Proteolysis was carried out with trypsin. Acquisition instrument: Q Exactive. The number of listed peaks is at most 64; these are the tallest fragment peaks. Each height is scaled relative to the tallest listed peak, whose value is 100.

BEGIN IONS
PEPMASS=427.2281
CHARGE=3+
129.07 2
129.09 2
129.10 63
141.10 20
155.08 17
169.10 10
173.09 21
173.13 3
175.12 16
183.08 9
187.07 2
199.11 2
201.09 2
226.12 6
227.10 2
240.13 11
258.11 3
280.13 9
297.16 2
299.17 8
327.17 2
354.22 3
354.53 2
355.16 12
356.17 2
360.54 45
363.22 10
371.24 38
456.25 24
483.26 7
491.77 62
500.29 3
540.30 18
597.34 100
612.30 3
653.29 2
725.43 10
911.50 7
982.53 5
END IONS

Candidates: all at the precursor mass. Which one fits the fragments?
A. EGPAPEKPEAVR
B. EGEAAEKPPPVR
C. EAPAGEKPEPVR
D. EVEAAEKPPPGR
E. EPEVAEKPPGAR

C, sequence EAPAGEKPEPVR. How many b and y ions does each candidate match? 3 for A, 3 for B, 13 for C, 1 for D and 2 for E.

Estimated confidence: firm
Annotation:
| m/z | ion |
|---|---|
| 129.07 | int AG |
| 141.10 | int AP-CO |
| 169.10 | int AP |
| 173.09 | a2+ |
| 175.12 | y1+ |
| 183.08 | b2-H2O+ |
| 187.07 | int GE |
| 199.11 | int PE-CO |
| 201.09 | b2+ |
| 226.12 | int PAG |
| 227.10 | int PE |
| 240.13 | int APA |
| 258.11 | int AGE |
| 280.13 | b3-H2O+ |
| 297.16 | int APAG |
| 299.17 | y5++ |
| 354.22 | y3-NH3+ |
| 355.16 | int PAGE |
| 360.54 | y10+++ |
| 363.22 | y6++ |
| 371.24 | y3+ |
| 456.25 | y8++ |
| 483.26 | y4-NH3+ |
| 491.77 | y9++ |
| 500.29 | y4+ |
| 540.30 | y10++ |
| 597.34 | y5+ |
| 725.43 | y6+ |
| 911.50 | y8+ |
| 982.53 | y9+ |